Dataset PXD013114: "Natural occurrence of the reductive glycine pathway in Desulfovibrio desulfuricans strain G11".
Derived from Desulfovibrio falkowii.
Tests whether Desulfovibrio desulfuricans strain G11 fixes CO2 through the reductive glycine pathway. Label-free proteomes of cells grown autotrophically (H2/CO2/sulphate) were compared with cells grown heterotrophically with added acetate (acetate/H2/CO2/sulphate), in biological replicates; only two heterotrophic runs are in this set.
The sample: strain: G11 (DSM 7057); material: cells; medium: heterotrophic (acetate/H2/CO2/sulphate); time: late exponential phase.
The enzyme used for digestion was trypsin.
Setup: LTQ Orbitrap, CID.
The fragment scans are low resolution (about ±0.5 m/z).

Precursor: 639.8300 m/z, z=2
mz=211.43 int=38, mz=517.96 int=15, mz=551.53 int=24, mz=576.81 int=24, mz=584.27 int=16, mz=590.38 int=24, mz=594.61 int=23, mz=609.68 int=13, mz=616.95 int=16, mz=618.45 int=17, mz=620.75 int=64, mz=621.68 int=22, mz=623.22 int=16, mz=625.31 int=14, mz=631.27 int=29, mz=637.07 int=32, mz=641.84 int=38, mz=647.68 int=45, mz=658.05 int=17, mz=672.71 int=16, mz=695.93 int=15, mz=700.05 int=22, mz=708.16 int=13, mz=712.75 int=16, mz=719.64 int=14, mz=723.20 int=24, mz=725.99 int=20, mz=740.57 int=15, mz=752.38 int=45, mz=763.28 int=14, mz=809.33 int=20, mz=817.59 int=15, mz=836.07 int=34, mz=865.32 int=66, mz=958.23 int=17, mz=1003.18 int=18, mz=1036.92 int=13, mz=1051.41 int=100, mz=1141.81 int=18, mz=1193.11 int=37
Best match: VQDAIAYIEEK (confidence 98%)
Formula: C57H91N13O20; Matched intensity: 24%; Cleavages seen: 5 of 10; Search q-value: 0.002; Taxon: Desulfovibrio falkowii; Observed mass: 1277.645 Da; Order not shown by the fragments: D3-A4, A6-E9, E10-K11
Assignments:
- y6, 752.38
- y7, 865.32
- y9, 1051.41
- y10^2, 590.38
- b9, 1003.18